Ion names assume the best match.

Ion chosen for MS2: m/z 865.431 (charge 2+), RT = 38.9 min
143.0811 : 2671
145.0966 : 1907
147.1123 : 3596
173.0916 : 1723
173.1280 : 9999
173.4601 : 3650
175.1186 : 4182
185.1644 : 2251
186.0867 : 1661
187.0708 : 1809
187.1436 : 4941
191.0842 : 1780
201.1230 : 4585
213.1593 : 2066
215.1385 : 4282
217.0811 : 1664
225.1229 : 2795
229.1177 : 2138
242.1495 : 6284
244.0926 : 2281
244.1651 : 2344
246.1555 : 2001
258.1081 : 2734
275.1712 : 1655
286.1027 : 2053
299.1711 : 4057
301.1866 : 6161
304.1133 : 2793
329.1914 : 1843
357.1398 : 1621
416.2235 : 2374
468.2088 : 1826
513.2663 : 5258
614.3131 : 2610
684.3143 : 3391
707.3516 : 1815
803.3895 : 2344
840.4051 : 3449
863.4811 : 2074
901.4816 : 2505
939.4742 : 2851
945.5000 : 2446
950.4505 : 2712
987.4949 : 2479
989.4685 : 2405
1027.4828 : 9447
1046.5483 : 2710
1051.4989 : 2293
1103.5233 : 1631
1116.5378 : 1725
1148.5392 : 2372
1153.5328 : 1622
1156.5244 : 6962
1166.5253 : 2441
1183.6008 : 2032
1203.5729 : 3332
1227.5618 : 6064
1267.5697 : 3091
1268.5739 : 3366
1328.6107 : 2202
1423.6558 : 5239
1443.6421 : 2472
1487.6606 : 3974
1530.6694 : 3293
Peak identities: b2 143.0811 | y1 147.1123 | y2 244.1651 | y3 301.1866 | y5 513.2663 | y6 614.3131 | b6 684.3143 | y9 945.5000 | y10 1046.5483 | b10 1116.5378 | y11 1183.6008
Best match: AAQFEHTFAITPDGPK
Estimated confidence: 99%
Modifications: none | Molecular formula: C79H116N20O24 | Backbone bonds with an ion: 9 of 15

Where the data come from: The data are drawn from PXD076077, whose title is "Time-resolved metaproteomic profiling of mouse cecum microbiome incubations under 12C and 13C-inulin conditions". The protein sample was treated with trypsin for digestion. Run on Orbitrap Fusion, fragmented with HCD.